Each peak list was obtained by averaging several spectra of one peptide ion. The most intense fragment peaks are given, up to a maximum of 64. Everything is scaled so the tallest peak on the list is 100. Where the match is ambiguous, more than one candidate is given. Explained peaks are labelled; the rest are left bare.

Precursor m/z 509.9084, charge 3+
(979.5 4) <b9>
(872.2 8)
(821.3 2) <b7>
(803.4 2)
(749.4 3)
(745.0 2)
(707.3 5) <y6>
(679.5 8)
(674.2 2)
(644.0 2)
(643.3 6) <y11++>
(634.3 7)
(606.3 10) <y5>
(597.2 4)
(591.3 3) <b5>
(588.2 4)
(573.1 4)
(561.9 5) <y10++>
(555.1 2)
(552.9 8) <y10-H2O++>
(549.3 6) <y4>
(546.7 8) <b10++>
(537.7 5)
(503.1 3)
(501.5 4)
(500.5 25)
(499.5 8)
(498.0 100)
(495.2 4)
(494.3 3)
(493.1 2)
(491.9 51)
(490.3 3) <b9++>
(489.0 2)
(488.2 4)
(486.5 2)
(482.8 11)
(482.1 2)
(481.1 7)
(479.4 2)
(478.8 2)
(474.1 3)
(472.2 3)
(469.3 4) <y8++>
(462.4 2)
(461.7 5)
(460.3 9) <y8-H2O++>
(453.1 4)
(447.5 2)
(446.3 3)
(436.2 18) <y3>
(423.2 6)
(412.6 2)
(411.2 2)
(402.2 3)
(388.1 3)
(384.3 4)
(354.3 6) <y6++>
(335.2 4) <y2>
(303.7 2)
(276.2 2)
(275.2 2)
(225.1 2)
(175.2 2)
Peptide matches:
  EIYGQTETGITC[+57.0215]R 0.99
Molecular formula: C63H102N18O24S
Calculated monoisotopic mass: 1526.7035 Da
Explained intensity: 23%
Cleavages seen: 8 of 12
Taxon: Rattus norvegicus
Order not shown by the fragments: E1-I2, G4-Q5, T6-E7, C12-R13

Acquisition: The sample analysed here came from Rattus norvegicus. Which fragmentation method? CID. Fragment m/z values are accurate only to about 0.5.